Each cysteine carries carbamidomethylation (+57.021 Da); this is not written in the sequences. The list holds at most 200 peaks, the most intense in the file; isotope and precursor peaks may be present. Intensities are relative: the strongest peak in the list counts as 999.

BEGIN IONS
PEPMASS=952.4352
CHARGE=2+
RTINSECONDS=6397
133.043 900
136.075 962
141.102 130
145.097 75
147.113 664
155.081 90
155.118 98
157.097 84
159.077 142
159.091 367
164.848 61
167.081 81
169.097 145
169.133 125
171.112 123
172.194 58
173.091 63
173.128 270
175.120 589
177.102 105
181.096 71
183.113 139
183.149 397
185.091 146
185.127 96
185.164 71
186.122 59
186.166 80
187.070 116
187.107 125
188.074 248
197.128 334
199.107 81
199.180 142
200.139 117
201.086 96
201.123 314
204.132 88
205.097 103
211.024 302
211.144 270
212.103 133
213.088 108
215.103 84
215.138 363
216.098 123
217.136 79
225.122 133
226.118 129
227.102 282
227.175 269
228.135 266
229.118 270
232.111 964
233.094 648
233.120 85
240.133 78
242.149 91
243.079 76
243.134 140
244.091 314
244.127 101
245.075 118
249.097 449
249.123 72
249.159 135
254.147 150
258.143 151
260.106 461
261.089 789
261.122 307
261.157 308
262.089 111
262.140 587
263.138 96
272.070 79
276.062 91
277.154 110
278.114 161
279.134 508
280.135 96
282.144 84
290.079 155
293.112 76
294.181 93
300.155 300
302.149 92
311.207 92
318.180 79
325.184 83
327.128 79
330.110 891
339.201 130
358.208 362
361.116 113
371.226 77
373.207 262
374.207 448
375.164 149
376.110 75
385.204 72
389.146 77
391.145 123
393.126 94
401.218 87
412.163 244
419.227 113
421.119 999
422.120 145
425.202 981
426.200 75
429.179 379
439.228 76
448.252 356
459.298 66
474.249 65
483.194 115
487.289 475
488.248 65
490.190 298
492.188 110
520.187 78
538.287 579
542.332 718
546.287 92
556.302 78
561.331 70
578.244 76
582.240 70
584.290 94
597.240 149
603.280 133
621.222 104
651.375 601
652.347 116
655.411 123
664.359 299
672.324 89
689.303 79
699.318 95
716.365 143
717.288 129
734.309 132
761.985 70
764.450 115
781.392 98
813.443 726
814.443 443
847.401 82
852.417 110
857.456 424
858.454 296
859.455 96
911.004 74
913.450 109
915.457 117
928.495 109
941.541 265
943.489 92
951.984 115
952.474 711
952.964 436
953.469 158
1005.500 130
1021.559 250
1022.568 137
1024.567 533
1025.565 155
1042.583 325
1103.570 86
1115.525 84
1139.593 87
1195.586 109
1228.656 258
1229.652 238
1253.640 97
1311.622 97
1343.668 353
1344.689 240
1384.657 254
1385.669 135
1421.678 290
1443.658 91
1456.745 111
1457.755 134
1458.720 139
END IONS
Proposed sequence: MECVMDNPYILLYDK (very strong)
Elemental formula: C84H130N18O26S3
Monoisotopic mass: 1902.8566 Da
Explained intensity: 28%
Peaks accounted for:
mz,ion
147.113,y1
262.140,y2
425.202,y3
538.287,y4
651.375,y5
764.450,y6
1024.567,y8
1253.640,y10
1384.657,y11
261.089,b2
421.119,b3
520.187,b4
244.127,y2-H2O
243.079,b2-H2O
233.094,a2
393.126,a3
327.128,int DNP
361.116,int MDN
374.207,int PYI
375.164,int NPY
389.146,int ECV
391.145,int CVM
487.289,int PYIL
488.248,int NPYI
490.190,int DNPY
133.043,C(cam) immonium
136.075,Y immonium
422.120,b3 iso1
1025.565,y8 iso1
1385.669,y11 iso1

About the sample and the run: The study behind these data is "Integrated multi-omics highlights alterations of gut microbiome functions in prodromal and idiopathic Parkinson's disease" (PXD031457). Enzyme: trypsin. Measured on Q Exactive HF.